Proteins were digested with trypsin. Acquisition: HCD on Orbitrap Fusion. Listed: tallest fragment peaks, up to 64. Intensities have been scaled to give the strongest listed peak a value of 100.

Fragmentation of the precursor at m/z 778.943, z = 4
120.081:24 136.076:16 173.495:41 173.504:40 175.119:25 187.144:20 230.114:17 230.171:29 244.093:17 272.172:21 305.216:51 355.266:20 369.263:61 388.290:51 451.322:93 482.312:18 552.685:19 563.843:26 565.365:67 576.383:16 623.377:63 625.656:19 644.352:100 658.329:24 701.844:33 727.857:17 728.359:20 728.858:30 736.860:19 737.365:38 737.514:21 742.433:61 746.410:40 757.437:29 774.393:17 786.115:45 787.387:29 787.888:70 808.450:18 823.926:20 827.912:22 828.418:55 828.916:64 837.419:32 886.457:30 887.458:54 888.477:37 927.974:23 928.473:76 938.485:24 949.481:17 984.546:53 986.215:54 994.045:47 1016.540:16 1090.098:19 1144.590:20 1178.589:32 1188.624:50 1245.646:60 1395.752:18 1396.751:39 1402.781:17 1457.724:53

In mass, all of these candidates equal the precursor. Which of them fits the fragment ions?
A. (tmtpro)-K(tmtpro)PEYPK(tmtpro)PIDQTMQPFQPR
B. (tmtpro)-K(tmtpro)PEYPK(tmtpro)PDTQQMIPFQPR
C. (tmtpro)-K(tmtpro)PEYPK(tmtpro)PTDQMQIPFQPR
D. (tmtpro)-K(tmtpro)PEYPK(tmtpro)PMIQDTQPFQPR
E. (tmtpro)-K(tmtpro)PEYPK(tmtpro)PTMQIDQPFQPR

The answer is B, (tmtpro)-K(tmtpro)PEYPK(tmtpro)PDTQQMIPFQPR. The counts of b and y ions that match are 11 for A, 19 for B, 15 for C, 11 for D and 11 for E.

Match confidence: 0.99
Matched peaks: 175.119: y1; 272.172: y2; 644.352: y5; 757.437: y6; 888.477: y7; 1016.540: y8; 1144.590: y9; 1245.646: y10; 1457.724: y12; 994.045: y14++; 1188.624: y17++; 737.514: b1; 369.263: b1++; 482.312: b3++; 563.843: b4++; 552.685: b6+++; 623.377: b8+++; 742.433: b11+++; 786.115: b12+++; 120.081: imm F; 136.076: imm Y; 305.216: whole tag